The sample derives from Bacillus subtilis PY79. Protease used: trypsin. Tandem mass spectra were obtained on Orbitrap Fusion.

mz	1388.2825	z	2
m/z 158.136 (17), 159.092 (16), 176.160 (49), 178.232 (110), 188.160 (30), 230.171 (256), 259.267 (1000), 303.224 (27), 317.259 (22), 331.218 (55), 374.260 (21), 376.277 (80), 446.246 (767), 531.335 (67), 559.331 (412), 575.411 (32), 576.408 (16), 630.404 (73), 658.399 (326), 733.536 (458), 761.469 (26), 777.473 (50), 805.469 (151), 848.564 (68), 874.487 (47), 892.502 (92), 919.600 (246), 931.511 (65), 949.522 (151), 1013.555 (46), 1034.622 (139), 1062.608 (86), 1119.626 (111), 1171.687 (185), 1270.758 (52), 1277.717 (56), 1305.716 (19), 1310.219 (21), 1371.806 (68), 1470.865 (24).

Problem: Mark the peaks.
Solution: b2 = 446.246; y2 = 733.536; b3 = 559.331; b4 = 658.399; intact tag = 230.171; y4 = 919.600; y6 = 1171.687; b5 = 805.469; b7 = 949.522; y5 = 1034.622; b9 = 1119.626; b6 = 892.502; b8 = 1062.608; y1 = 376.277; a4 = 630.404; y8 = 1371.806; y3 = 848.564; a3 = 531.335; b7-H2O = 931.511; a10 = 1277.717; b1 = 331.218; y7 = 1270.758; a5 = 777.473; b6-H2O = 874.487; a1 = 303.224; y9 = 1470.865; b10 = 1305.716; imm W = 159.092

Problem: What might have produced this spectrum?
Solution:
1. [TMT6plex]-TDIVFSGLGWVTVHDADK[TMT6plex]K[TMT6plex] - confident, 99%

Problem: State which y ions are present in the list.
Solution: y1, y2, y3, y4, y5, y6, y7, y8 and y9.

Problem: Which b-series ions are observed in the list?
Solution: b1, b2, b3, b4, b5, b6, b7, b8, b9 and b10.